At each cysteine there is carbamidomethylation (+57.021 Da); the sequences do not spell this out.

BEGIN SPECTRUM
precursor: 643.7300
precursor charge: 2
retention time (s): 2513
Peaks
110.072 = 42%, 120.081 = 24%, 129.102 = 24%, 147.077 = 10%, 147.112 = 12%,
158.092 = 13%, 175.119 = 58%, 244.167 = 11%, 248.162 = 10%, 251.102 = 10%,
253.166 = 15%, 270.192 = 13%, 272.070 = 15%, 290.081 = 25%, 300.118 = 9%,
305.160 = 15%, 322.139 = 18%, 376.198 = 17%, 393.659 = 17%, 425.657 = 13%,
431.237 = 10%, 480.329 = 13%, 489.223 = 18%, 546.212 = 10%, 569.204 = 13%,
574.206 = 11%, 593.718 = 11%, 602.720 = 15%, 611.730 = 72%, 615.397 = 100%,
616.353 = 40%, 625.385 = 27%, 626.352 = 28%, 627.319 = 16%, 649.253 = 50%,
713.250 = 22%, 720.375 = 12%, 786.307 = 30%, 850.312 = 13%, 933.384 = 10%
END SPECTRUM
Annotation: H immonium at 110.07, F immonium at 120.08, y1-NH3 at 158.09, y1 at 175.12, b2-H2O at 272.07, b2 at 290.08, y6-CH4SO++ at 393.66, y6++ at 425.66, y4-CH4SO at 489.22, a4 at 546.21, b4 at 574.21, precursor-CH4SO++ at 611.73, y5-CH4SO at 649.25, y5 at 713.25, y6-CH4SO at 786.31, y6 at 850.31, y7-CH4SO at 933.38
Best match: [Formyl]-TCFHCM[Oxidation]ACR
Match probability: 0.85
Other candidates: something unlisted (prob. 0.15)
Mass error: -0.5 ppm
Matched intensity: 50%
Bonds covered: 4 of 8
Precursor neutral mass: 1285.445 Da

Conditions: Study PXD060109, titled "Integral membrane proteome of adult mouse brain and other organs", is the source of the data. The material is from Mus musculus. The sample: genotype: wild type; material: heart; extract: integral membrane fraction (carbonate-extracted); time: adult. The protein sample was treated with trypsin for digestion.